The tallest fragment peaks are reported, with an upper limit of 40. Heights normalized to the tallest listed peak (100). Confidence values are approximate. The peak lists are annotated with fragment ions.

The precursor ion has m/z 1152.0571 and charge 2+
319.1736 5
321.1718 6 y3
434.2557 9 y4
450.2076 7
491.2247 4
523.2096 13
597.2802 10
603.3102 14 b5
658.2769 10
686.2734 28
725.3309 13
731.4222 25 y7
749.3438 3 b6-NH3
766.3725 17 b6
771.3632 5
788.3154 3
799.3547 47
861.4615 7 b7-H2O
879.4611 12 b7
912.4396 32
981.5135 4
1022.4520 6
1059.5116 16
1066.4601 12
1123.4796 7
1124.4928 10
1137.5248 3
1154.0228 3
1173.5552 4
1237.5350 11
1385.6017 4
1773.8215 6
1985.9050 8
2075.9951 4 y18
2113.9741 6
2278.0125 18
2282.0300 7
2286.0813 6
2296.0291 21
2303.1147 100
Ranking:
  NLFDLYITDSTC[Carbamidomethyl]EPSLLSSK 90%
Modifications: carbamidomethylation on C12
Elemental formula: C101H159N23O36S
Bond coverage: 7 of 19
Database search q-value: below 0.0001
Neutral mass: 2302.100 Da

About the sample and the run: Digestion of the proteins employed trypsin.